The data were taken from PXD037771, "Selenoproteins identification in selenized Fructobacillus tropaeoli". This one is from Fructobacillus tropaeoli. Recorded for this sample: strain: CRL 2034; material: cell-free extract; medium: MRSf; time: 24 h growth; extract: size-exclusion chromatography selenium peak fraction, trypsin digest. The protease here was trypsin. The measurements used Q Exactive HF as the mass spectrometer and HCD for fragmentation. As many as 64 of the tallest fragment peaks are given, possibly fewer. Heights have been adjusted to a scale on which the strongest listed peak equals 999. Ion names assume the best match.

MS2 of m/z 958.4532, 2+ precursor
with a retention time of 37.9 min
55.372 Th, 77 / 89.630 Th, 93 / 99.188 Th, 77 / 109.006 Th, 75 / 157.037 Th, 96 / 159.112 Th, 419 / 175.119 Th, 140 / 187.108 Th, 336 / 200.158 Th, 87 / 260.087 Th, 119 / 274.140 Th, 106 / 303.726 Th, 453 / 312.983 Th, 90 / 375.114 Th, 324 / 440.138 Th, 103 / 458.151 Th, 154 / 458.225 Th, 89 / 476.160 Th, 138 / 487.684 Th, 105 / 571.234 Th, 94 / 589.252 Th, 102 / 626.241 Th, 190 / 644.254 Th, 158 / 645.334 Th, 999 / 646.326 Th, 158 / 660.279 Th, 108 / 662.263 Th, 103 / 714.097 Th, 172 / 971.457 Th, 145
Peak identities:
175.119,y1 +R
645.334,y6
971.457,y9 +PND
187.108,b2 +SV
274.140,b3 +S
662.263,b7
644.254,b7-H2O
159.112,a2
260.087,int. SDG
375.114,int. SDGD
First choice: SVSDGDTIAVPNDPSNTAR, probable
Elemental formula: C77H126N24O33; Precursor error: -0.0 ppm; Intensity explained: 54%; Bond coverage: 6 of 18; Source protein: Periplasmic component/surface antigen (NlpA) (R53137_KAKDMLNK_00008, A0ABN9YK81); Protein positions: 128-146; Protein's organism: Fructobacillus tropaeoli; Observed mass: 1914.892 Da; Residues whose order the peaks leave open: S1-V2, D4-T7, I8-V10, P11-D13, P14-A18